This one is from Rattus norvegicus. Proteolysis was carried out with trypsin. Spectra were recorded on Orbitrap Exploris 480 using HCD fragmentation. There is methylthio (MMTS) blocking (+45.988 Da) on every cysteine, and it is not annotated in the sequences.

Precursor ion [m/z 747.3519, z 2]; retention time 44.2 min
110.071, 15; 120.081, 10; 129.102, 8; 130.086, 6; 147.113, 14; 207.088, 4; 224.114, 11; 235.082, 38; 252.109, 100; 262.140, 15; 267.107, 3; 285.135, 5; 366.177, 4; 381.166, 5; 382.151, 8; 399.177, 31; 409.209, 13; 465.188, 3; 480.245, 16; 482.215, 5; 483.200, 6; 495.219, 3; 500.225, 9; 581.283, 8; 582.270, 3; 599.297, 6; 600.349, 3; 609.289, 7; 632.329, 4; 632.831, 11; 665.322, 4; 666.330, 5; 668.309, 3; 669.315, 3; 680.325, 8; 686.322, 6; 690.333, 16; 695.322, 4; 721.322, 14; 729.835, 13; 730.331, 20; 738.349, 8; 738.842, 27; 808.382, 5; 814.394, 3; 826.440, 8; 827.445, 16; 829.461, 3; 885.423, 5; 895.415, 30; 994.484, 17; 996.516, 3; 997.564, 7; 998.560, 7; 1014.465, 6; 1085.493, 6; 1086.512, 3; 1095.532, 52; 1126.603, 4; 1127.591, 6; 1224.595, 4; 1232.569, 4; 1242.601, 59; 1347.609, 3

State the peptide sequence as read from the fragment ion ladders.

The precursor ion at m/z 747.3519 carries charge 2+, so its neutral mass is 1492.689 Da.

In the y series, reading runs from the C-terminus and begins at water plus a proton (19.018):
y1 147.113: +128.095 = K
y2 262.140: +115.027 = D
y3 409.209: +147.069 = F
y4 480.245: +71.036 = A
y5 609.289: +129.044 = E
y6 680.325: +71.036 = A
y7 808.382: +128.057 = Q
y8 895.415: +87.033 = S
y9 994.484: +99.069 = V
y10 1095.532: +101.048 = T
y11 1242.601: +147.069 = F
From: last y ion; to: whole peptide (MH+); difference: 251.10 = perhaps H + N (order unknown)

b series, N-terminal residue first, counted from a proton (1.007):
b2 252.109: +251.102 = perhaps H + N (order unknown)
b3 399.177: +147.068 = F
b4 500.225: +101.048 = T
b5 599.297: +99.072 = V
b6 686.322: +87.025 = S
b8 885.423: +199.101 = perhaps A + Q (order unknown)
b9 1014.465: +129.042 = E
b10 1085.493: +71.028 = A
b11 1232.569: +147.076 = F
Taking water and the last b ion from MH+ leaves 243.12 = perhaps D + K, or G + W, or R + S (order unknown)

The steps fix [251.102 Da]FTVSQAEAFDK, where a mass stands for residues that they leave open.

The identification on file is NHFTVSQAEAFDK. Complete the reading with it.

251.102 Da is NH, whose residues add up to 251.102.
Total: 1492.695 Da calculated, 1492.689 Da from the precursor.

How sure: 0.99
Annotation:
110.071,immonium H
120.081,immonium F
129.102,y1-H2O
130.086,y1-NH3
147.113,y1
224.114,a2
235.082,b2-NH3
252.109,b2
262.140,y2
285.135,HF internal
381.166,b3-H2O
382.151,b3-NH3
399.177,b3
409.209,y3
480.245,y4
482.215,b4-H2O
483.200,b4-NH3
500.225,b4
581.283,b5-H2O
582.270,b5-NH3
599.297,b5
609.289,y5
668.309,b6-H2O
680.325,y6
686.322,b6
690.333,y12++
738.349,precursor-H2O++
738.842,precursor-NH3++
808.382,y7
885.423,b8
895.415,y8
994.484,y9
1014.465,b9
1085.493,b10
1095.532,y10
1224.595,y11-H2O
1232.569,b11
1242.601,y11